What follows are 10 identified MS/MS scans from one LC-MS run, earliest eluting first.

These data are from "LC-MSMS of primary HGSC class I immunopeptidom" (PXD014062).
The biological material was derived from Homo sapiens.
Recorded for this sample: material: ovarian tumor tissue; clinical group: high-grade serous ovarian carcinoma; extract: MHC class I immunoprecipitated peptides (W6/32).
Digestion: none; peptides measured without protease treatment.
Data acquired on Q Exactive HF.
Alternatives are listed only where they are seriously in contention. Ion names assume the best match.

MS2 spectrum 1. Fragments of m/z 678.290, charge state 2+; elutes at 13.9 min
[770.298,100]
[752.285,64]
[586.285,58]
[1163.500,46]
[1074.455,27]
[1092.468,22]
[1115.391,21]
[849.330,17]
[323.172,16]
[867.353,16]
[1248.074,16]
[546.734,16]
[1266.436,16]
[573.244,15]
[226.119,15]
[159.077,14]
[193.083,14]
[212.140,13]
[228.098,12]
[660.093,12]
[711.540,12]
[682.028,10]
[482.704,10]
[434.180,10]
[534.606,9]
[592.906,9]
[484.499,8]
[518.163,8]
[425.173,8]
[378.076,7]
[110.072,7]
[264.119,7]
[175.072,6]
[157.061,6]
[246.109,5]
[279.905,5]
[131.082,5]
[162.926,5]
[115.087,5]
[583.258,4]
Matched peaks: 110.07 is immonium H | 131.08 is int. SA-CO | 159.08 is int. SA | 175.07 is y2-H2O | 193.08 is y2 | 226.12 is int. PQ | 246.11 is y3-H2O | 264.12 is y3 | 323.17 is int. PPQ | 425.17 is b8-H2O 2+ | 434.18 is b8 2+ | 482.70 is b9 2+ | 546.73 is b10 2+ | 573.24 is b11-H2O 2+ | 586.29 is y6 | 752.29 is b7-H2O | 770.30 is b7 | 849.33 is b8-H2O | 867.35 is b8 | 1074.46 is b10-H2O | 1092.47 is b10 | 1163.50 is b11
Peptide: ESAEHSEPPQASS
Confidence: 90%
Mods: none; Elemental formula: C54H82N16O25; Theoretical neutral mass: 1354.5637 Da

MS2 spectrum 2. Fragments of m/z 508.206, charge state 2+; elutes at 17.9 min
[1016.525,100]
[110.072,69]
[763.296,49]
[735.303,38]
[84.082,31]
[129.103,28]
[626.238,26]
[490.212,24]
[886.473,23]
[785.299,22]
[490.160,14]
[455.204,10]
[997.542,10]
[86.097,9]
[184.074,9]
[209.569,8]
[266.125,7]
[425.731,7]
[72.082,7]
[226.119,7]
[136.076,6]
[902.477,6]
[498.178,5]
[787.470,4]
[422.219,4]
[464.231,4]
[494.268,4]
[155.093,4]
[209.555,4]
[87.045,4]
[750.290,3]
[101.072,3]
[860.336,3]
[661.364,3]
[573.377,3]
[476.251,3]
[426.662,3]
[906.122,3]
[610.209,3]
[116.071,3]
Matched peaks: 101.07 is immonium Q | 110.07 is immonium H | 136.08 is immonium Y | 266.13 is b2 | 626.24 is b6 | 735.30 is a7 | 750.29 is y7 | 763.30 is b7 | 860.34 is y8-H2O
Peptide: HQADACHAY
Confidence: 90%
Mods: none; Elemental formula: C42H58N14O14S; Theoretical neutral mass: 1014.3978 Da

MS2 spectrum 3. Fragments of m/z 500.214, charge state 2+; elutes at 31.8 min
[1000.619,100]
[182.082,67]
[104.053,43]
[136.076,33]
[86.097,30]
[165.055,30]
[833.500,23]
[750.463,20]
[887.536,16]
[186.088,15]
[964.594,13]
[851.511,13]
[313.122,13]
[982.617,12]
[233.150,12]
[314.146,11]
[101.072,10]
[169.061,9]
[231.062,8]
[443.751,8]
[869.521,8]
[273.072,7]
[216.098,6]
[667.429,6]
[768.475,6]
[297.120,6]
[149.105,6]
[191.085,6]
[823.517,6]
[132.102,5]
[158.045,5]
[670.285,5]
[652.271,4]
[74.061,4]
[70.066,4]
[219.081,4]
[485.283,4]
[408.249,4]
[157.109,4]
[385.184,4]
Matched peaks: 74.06 is immonium T | 101.07 is immonium Q | 104.05 is immonium M | 136.08 is immonium Y | 169.06 is b2-NH3 | 182.08 is y1 | 186.09 is b2 | 297.12 is b3-NH3 | 313.12 is y2 | 314.15 is b3 | 385.18 is b4 | 670.29 is b7-NH3
Peptide: GQQANTSMY
Confidence: 99%
Mods: none; Elemental formula: C40H62N12O16S; Theoretical neutral mass: 998.4127 Da

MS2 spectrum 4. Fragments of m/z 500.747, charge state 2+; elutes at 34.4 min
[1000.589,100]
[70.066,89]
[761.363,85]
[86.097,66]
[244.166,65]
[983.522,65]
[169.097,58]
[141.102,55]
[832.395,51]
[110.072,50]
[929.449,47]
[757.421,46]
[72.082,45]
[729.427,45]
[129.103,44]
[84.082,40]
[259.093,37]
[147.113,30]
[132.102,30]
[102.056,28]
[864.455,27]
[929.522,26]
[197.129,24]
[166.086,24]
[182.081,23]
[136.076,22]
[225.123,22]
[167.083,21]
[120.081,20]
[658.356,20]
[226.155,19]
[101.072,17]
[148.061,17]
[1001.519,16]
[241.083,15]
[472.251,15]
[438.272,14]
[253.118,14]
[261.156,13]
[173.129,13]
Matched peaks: 70.07 is immonium P | 86.10 is immonium L/I | 102.06 is immonium E | 132.10 is y1 | 141.10 is a2 | 169.10 is b2 | 761.36 is y7 | 832.40 is y8 | 929.45 is y9
Peptide: APAPRSGECL
Confidence: 90%
Mods: none; Elemental formula: C41H69N13O14S; Theoretical neutral mass: 999.4808 Da

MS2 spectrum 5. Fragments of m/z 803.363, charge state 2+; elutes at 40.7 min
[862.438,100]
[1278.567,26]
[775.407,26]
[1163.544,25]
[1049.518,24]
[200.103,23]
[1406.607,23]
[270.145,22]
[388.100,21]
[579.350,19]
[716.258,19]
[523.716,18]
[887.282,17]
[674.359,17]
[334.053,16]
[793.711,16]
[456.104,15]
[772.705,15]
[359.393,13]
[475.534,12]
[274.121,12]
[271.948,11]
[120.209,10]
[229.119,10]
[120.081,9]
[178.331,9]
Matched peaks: 200.10 is b2 | 274.12 is int. WS | 674.36 is y7 | 775.41 is y8 | 862.44 is y9 | 1163.54 is y11 | 1278.57 is y12
Peptide: AQQDDWSTGGQVSRA
Confidence: 90%
Mods: none; Elemental formula: C65H100N22O26; Theoretical neutral mass: 1604.7179 Da

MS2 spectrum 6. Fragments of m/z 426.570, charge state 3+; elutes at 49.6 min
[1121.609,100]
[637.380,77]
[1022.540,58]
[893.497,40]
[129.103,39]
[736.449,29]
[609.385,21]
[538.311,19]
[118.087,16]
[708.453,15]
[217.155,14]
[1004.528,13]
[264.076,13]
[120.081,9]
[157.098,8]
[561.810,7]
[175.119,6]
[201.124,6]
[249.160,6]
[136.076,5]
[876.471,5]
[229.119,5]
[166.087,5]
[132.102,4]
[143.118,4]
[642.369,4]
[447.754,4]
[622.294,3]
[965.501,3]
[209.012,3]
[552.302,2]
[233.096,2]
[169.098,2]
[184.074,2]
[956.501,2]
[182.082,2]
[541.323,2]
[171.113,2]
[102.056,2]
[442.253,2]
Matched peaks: 102.06 is immonium E | 120.08 is immonium F | 129.10 is a2 | 157.10 is b2 | 175.12 is y1 | 201.12 is int. TV | 229.12 is int. VE | 442.25 is y3-NH3 | 541.32 is y4-NH3 | 552.30 is b10 2+ | 642.37 is y5-NH3 | 876.47 is y7-NH3 | 893.50 is y7 | 1004.53 is y8-H2O | 1022.54 is y8 | 1121.61 is y9
Peptide: GVVESFTVQRR
Confidence: 90%
Mods: none; Elemental formula: C55H92N18O17; Theoretical neutral mass: 1276.6888 Da

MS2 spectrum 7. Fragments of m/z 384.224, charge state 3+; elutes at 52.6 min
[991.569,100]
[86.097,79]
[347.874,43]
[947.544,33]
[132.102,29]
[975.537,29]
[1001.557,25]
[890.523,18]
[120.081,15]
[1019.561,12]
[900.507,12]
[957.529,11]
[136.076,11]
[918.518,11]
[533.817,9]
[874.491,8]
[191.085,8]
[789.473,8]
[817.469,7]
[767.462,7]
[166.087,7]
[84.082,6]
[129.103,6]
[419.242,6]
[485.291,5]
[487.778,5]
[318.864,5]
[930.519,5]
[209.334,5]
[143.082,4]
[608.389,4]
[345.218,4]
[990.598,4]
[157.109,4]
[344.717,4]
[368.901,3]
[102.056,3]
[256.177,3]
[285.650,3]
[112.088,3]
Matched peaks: 86.10 is immonium L/I | 102.06 is immonium E | 112.09 is immonium R-NH3 | 132.10 is y1 | 136.08 is immonium Y | 256.18 is b2 | 344.72 is b5 2+ | 419.24 is b3 | 789.47 is a6 | 817.47 is b6 | 890.52 is a7 | 900.51 is b7-H2O | 918.52 is b7 | 991.57 is a8 | 1001.56 is b8-H2O | 1019.56 is b8
Peptide: RVYLRETTL
Confidence: 99%
Mods: none; Elemental formula: C51H87N15O15; Theoretical neutral mass: 1149.6506 Da

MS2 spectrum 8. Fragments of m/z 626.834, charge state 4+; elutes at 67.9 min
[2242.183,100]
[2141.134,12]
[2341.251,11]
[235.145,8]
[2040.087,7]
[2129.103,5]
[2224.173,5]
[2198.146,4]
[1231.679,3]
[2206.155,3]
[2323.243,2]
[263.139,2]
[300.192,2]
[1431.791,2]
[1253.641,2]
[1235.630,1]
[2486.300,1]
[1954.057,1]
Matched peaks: 235.15 is a2 | 263.14 is b2 | 1231.68 is y12 | 1431.79 is y14 | 2040.09 is y19 | 2141.13 is y20 | 2224.17 is y21-H2O | 2242.18 is y21 | 2323.24 is y22-H2O | 2341.25 is y22
Peptide: YVTTSTRTYSLGSALRPSTSRSL
Confidence: 90%
Mods: none; Elemental formula: C107H178N32O37; Theoretical neutral mass: 2503.3031 Da

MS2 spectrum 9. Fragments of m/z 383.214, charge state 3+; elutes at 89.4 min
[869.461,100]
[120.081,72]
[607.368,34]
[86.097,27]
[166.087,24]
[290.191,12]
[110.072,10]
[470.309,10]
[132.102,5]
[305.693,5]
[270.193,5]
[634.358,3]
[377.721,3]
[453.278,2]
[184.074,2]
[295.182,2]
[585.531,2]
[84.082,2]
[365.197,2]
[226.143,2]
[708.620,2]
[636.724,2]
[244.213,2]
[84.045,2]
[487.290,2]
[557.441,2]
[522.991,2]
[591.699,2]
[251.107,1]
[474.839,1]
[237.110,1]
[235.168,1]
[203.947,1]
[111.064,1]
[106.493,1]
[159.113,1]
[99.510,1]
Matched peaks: 86.10 is immonium L/I | 110.07 is immonium H | 120.08 is immonium F | 166.09 is y1 | 270.19 is b2 | 295.18 is b5-H2O 2+ | 377.72 is b6 2+ | 453.28 is b4-NH3 | 470.31 is b4 | 607.37 is b5 | 869.46 is b7
Peptide: RIISHFDIF
Confidence: 99%
Mods: none; Elemental formula: C55H82N14O13; Theoretical neutral mass: 1146.6186 Da

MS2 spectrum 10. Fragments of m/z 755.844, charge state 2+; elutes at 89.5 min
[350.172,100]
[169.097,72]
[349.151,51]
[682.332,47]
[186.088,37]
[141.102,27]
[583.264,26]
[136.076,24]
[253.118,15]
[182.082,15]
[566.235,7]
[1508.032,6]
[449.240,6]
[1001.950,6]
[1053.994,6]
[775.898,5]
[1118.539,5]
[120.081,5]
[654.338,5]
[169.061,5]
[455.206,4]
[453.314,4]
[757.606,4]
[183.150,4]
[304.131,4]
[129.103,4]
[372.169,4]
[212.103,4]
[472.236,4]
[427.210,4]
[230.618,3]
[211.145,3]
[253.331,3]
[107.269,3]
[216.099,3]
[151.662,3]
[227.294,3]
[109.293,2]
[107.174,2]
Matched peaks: 136.08 is immonium Y | 141.10 is int. PA-CO | 169.06 is b2-NH3 | 169.10 is int. PA | 182.08 is y1 | 186.09 is b2 | 212.10 is int. PN | 253.12 is y2 | 349.15 is b3 | 350.17 is y3 | 372.17 is int. GWQ | 449.24 is y4 | 455.21 is int. PNGW | 583.26 is int. PNGWQ | 682.33 is int. PNGWQV
Peptide: GQYMPNGWQVPAY
Confidence: 99%
Mods: none; Elemental formula: C70H95N17O19S; Theoretical neutral mass: 1509.6711 Da